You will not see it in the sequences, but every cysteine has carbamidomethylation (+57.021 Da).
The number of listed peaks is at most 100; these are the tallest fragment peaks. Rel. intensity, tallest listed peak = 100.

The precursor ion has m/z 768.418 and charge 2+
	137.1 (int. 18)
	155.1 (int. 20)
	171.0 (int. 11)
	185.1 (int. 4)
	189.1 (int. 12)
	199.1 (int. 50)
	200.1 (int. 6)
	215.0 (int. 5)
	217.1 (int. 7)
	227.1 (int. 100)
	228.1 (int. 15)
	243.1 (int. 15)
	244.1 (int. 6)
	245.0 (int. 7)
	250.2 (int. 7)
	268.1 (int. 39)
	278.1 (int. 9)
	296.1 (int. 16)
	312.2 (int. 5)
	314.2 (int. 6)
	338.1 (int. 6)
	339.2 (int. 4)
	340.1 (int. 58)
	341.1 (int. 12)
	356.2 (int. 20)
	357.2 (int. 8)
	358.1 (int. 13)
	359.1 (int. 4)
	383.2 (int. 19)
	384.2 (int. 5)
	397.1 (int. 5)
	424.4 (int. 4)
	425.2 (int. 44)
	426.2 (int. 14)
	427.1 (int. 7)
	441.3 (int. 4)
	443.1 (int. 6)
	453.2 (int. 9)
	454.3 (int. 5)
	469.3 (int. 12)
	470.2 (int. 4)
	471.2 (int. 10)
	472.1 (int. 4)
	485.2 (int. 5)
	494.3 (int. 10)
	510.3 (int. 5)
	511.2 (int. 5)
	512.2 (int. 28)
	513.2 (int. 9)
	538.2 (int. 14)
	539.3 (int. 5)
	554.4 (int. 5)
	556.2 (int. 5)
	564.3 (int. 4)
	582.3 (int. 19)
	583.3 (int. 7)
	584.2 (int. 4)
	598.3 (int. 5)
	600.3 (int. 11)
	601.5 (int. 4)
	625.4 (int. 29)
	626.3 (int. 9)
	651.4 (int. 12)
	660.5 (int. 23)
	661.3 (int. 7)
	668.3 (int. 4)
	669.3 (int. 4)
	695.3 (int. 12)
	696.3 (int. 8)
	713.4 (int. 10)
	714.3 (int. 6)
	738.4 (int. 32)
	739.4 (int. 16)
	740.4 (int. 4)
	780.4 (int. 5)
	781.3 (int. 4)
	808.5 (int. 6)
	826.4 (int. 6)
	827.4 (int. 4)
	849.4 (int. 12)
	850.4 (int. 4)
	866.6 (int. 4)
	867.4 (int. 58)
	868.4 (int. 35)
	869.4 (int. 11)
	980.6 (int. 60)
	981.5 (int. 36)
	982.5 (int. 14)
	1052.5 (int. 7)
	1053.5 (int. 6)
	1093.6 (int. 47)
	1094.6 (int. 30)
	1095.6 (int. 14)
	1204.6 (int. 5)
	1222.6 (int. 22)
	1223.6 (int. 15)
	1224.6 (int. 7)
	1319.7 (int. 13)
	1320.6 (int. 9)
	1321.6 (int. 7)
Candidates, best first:
- ESPELLELIEDLK(+8.01) | 0.99
Molecular formula: C62[13C]6H114N12[15N]2O25; Share of listed intensity explained: 58%; Bonds covered: 11 of 12; Source protein: Something about silencing protein 10 (UTP3, Q9NQZ2); Taxon: Homo sapiens; Neutral mass: 1534.821 Da; Stretches of unproven order: E1-S2
Identified fragments: 137.1 (y1-18) | 155.1 (y1) | 189.1 (a2) | 199.1 (b2-18) | 217.1 (b2) | 250.2 (y2-18) | 268.1 (y2) | 296.1 (b3-18) | 314.2 (b3) | 383.2 (y3) | 384.2 (y3 iso1) | 425.2 (b4-18) | 426.2 (b4-18 iso1) | 443.1 (b4) | 494.3 (y4-18) | 512.2 (y4) | 513.2 (y4 iso1) | 538.2 (b5-18) | 539.3 (b5-18 iso1) | 556.2 (b5) | 625.4 (y5) | 626.3 (y5 iso1) | 651.4 (y11-18^2+ or b6-18) | 660.5 (y11^2+) | 669.3 (b6) | 738.4 (y6) | 739.4 (y6 iso1) | 780.4 (b7-18) | 849.4 (y7-18) | 867.4 (y7) | 868.4 (y7 iso1) | 980.6 (y8) | 981.5 (y8 iso1) | 1093.6 (y9) | 1094.6 (y9 iso1) | 1204.6 (y10-18) | 1222.6 (y10) | 1223.6 (y10 iso1) | 1319.7 (y11) | 1320.6 (y11 iso1)

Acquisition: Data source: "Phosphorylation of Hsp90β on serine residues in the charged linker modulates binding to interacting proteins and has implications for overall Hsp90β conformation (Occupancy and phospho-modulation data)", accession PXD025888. Sampled organism(s): Homo sapiens. The instrument used was Orbitrap Fusion. The fragment scans are low resolution (about ±0.5 m/z).